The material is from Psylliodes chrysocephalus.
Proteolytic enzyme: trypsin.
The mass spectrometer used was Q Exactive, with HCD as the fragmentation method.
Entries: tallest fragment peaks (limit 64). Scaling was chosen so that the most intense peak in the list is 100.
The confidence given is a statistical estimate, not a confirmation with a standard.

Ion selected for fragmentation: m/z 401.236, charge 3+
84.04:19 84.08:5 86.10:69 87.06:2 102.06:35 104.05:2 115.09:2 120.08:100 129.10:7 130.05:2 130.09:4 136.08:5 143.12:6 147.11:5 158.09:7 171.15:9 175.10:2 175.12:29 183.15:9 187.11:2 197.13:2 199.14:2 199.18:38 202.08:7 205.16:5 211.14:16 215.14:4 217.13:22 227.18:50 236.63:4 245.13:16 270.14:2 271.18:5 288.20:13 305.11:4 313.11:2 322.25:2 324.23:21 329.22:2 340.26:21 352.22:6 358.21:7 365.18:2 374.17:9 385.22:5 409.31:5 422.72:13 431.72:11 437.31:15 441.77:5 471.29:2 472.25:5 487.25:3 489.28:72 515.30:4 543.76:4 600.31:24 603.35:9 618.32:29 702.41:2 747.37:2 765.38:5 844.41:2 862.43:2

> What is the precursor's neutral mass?
1200.686 Da = 3 × (m/z − 1.00728).

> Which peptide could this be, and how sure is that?
IIIPFESNIR
Confidence: very high, 99%

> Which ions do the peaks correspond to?
120.08: immonium F, 489.28: y4, 86.10: immonium L/I, 227.18: b2, 199.18: a2, 102.06: immonium E, 175.12: y1, 618.32: y5, 600.31: y5-18, 217.13: int PF-28, 340.26: b3, 324.23: int IIP, 84.04: immonium E-18, 245.13: int PF, 211.14: int IP, 437.31: b4, 288.20: y2, 422.72: y7-18^2, 431.72: y7^2, 183.15: int IP-28, 374.17: int PFE, 358.21: int IPF, 158.09: y1-17, 202.08: int SN, 385.22: y3-17, 271.18: y2-17, 472.25: y4-17, 236.63: y4-17^2, 322.25: b3-18, 471.29: int IIPF, 747.37: y6-18, 87.06: immonium N

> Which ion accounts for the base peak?
The ion observed at m/z 120.08 is immonium F. It represents the immonium ion of phenylalanine.

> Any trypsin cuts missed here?
No missed cleavages.

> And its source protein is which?
Cytochrome c oxidase subunit 2 (cox2, A0A3G1GS59), residues 135 to 144.

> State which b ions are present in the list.
b2, b3 and b4.